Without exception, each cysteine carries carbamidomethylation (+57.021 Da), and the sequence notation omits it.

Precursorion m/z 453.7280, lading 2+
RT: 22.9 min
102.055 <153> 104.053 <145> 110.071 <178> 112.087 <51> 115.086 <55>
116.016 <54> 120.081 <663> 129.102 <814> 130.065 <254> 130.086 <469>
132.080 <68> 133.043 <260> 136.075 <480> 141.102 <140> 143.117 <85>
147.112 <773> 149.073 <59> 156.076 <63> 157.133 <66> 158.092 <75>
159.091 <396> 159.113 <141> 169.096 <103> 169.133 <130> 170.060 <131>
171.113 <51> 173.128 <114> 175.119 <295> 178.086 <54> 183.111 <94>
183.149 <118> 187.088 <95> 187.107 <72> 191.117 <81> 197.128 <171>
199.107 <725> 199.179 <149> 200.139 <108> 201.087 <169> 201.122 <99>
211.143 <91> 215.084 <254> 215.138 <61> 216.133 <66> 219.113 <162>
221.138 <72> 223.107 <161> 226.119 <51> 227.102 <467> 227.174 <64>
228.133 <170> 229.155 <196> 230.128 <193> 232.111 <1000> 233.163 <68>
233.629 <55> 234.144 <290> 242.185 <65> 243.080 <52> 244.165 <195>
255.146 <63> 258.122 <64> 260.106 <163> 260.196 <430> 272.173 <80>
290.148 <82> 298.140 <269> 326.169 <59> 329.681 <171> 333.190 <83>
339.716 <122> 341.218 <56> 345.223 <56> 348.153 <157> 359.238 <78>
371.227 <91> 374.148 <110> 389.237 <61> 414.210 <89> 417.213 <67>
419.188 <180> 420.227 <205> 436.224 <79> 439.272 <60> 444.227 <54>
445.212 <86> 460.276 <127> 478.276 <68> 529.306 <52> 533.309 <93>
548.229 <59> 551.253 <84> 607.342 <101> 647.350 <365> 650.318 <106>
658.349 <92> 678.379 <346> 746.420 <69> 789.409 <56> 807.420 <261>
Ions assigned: {"y1 +K": 147.112, "y2 +S": 234.144, "y3 +W": 420.227, "y4 +L": 533.309, "y5 +N": 647.350, "y6 +V": 746.420, "b2 +CV": 260.106, "b3 +N": 374.148, "y1-18": 129.102, "y1-17": 130.086, "y2-18": 216.133, "a1": 133.043, "a2": 232.111, "prec-17(2+)": 445.212, "internal NLW": 414.210, "W immonium": 159.091}
Peptide call: CVNLWSK
How sure: 99%
Lower-ranked matches: n/a
Modifications: only the fixed ones
Calculated monoisotopic mass: 905.4429 Da
Intensity explained: 31%
Order not shown by the fragments: none

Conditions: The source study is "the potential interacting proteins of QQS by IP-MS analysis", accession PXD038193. This sample is of Arabidopsis thaliana origin. The study looks for proteins that interact with QQS in Arabidopsis anthers at flower stages 12-15. Anthers from plants overexpressing tagged QQS (35S:QQS-Flag or 35S:QQS-GFP) and from wild type were immunoprecipitated with anti-FLAG or anti-GFP and analysed by MS. Wild type serves as the background control for each tag. Conditions of this sample: material: anthers; time: flower stage 12-15; genotype: QQS overexpression (35S:QQS-Flag); extract: anti-FLAG immunoprecipitation. Proteolytic enzyme: trypsin. MS2 spectra: HCD, acquired on LTQ.